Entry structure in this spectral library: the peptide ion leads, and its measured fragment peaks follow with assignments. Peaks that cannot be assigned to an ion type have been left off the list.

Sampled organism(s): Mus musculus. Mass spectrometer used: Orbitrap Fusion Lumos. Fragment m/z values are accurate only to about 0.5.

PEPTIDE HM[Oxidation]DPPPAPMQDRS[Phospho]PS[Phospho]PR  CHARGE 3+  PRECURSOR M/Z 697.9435
175.13 408 y1
272.23 999 y2
285.20 280 b2
341.17 163 y3-H3PO4
400.24 463 b3
438.29 465 y4-H3PO4
701.05 528 y12-H3PO4^2 or y11^2
798.14 324 y14-H3PO4^2 or y13^2
Confidence: 99%

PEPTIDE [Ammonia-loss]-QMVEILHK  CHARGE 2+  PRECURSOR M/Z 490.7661
129.12 254 y1-H2O
147.09 334 y1
215.15 255 a2
243.06 224 b2
266.21 648 y2-H2O
284.15 999 y2
314.13 228 a3
342.13 467 b3
379.26 72 y3-H2O
397.23 473 y3
398.22 79 y3 isotope
471.13 193 b4
510.29 399 y4
511.32 170 y4 isotope
556.33 51 a5
621.36 232 y5-H2O
639.34 539 y5
640.36 164 y5 isotope
738.38 200 y6
739.42 65 y6 isotope
Confidence: 99%

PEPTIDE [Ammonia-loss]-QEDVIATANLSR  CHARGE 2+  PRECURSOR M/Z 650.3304
175.19 191 y1
213.16 58 a2
241.17 164 b2
245.13 51 y2-NH3
262.18 97 y2
356.13 455 b3
358.20 99 y3-NH3
375.24 54 y3
427.17 614 a4
455.18 364 b4
456.10 96 b4 isotope
471.23 40 y4-H2O
472.28 56 y4-NH3
489.27 130 y4
490.27 43 y4 isotope
560.34 237 y5
561.38 55 y5 isotope
568.19 55 b5
643.32 44 y6-H2O
661.37 454 y6
662.32 121 y6 isotope
714.36 101 y7-H2O
732.39 999 y7
733.39 338 y7 isotope
827.44 53 y8-H2O
828.48 54 y8-NH3
845.49 560 y8
846.50 182 y8 isotope
Confidence: 99%

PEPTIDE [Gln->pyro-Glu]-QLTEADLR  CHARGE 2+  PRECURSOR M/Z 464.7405
157.07 160 y1-H2O
175.10 478 y1
197.09 211 a2
225.12 143 b2
271.17 108 y2-NH3
288.19 999 y2
308.18 86 b3-H2O
326.20 129 b3
385.22 61 y3-H2O
386.20 190 y3-NH3
403.20 310 y3
404.25 52 y3 isotope
409.24 120 y7^2
437.21 90 b4-H2O
474.21 243 y4
475.17 77 y4 isotope
585.27 78 y5-H2O
603.32 161 y5
613.27 446 a6
704.29 66 y6
Confidence: 99%

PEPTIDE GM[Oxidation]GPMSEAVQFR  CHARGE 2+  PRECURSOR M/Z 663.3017
157.06 457 y1-H2O
175.15 999 y1
187.09 357 b2-H2O
322.19 293 y2
341.15 299 b4-H2O
450.21 356 y3
549.23 468 y4
620.28 829 y5
621.40 290 y5 isotope
749.45 476 y6
836.41 936 y7
837.40 609 y7 isotope
967.53 421 y8
1064.42 311 y9
1121.50 349 y10
Confidence: 99%